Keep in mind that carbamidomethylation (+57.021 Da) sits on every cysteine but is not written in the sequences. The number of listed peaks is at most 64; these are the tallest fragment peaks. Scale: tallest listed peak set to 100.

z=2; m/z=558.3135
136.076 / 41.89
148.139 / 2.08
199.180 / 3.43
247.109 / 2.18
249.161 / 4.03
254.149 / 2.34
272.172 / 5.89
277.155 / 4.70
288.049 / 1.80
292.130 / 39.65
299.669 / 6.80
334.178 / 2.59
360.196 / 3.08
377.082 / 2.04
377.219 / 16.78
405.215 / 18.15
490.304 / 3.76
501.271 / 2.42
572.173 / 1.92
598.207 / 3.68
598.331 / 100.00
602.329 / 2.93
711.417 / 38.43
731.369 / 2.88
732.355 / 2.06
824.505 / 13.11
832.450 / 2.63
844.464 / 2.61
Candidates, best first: {"AGYIIPTQPR": 0.99}
Modified residues: none
Precursor error: -0.9 ppm
Matched intensity: 88%
Backbone bonds with an ion: 4 of 9
From protein: Maltase-glucoamylase 2 (BV898_14945, A0A9X6NC00)
Taxon: Hypsibius exemplaris
Precursor neutral mass: 1114.612 Da
Peak assignments: [(136.076, "Y immonium"), (249.161, "internal YI-CO"), (272.172, "y(2)+"), (277.155, "internal YI"), (292.130, "b(3)+"), (299.669, "y(5)++"), (334.178, "internal GYI"), (377.219, "a(4)+"), (405.215, "b(4)+"), (598.331, "y(5)+"), (711.417, "y(6)+"), (824.505, "y(7)+"), (844.464, "b(8)+")]

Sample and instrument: The study covers Ramazzottius varieornatus and Hypsibius exemplaris. Conditions of this sample: material: storage cells; treatment: starved 48 h. Proteolysis was carried out with trypsin. Instrument: Orbitrap Exploris 480, HCD.